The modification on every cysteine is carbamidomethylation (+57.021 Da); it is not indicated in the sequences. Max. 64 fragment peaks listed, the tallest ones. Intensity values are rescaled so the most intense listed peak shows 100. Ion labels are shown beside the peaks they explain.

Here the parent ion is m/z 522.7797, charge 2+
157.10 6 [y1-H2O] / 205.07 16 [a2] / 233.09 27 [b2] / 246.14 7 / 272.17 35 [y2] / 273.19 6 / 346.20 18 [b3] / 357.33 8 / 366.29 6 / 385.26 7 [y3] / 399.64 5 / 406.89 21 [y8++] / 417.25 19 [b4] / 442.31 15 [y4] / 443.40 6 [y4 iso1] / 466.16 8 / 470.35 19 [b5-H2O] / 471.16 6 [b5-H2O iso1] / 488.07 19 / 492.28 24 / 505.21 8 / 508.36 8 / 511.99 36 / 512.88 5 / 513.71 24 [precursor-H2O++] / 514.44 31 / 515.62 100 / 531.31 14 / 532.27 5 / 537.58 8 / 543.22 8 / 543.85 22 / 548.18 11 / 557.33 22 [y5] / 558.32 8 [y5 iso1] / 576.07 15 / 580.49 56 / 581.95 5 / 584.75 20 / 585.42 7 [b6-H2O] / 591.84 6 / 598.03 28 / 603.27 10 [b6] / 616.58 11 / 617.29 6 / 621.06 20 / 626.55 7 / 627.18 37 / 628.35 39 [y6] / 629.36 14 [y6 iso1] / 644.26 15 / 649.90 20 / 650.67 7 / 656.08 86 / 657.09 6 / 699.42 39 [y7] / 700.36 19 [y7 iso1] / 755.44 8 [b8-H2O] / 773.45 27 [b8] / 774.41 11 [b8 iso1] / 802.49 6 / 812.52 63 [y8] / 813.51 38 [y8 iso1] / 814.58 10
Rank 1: TMLAADGLPR [near certain]
PTMs: none; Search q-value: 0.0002; Residues the ladder does not order: T1-M2, P9-R10

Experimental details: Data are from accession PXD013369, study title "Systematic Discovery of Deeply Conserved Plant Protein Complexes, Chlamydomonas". Organism: Chlamydomonas reinhardtii. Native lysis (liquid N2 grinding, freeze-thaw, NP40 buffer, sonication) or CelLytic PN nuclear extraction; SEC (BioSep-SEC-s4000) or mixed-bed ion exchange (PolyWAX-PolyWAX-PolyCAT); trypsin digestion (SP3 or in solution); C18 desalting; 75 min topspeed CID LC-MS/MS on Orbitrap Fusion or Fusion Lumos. The sample: run type: fraction series; strain: UTEX 2337 (cell wall-less); material: whole cells; extract: nuclear extract (CelLytic PN kit); method: size exclusion fractionation (BioSep-SEC-s4000), Orbitrap Fusion; fraction: 27. The proteins were cleaved with trypsin. MS2 resolution: low (0.5 m/z tolerance).